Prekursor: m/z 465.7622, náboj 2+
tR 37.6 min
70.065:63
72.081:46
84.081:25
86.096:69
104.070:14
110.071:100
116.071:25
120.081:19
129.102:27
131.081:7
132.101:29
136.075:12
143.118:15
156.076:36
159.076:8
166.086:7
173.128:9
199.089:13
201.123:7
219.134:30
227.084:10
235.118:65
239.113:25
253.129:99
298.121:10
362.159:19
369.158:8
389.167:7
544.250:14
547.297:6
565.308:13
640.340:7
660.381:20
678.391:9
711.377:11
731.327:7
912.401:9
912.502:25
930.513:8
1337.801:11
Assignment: HTAVVGIPH
Confidence in the match: 0.95
Also possible: -
Chemical formula: C42H67N13O11
Cleavages seen: 4 of 8
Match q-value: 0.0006
Protein's organism: Homo sapiens
Neutral mass: 929.510 Da
Fragment matches: 156.076 y1, 253.129 y2, 239.113 b2, 565.308 b6, 678.391 b7, 235.118 y2-H2O, 547.297 b6-H2O, 660.381 b7-H2O, 930.513 p, 70.065 imm P, 72.081 imm V, 86.096 imm L/I, 110.071 imm H

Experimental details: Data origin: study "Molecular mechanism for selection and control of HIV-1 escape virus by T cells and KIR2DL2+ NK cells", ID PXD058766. Species in the dataset: Homo sapiens and Human immunodeficiency virus 1. Conditions of this sample: strain: CD4.221-C*12:02; material: B lymphoblastoid cells; treatment: HIV-1 NL4-3 infection; genotype: virus wild type; time: 3 days post infection; extract: HLA class I peptides (W6/32 immunoprecipitation); fraction: odd fraction pool. No enzymatic digestion preceded the measurement of these peptides. Instrument used: Q Exactive HF.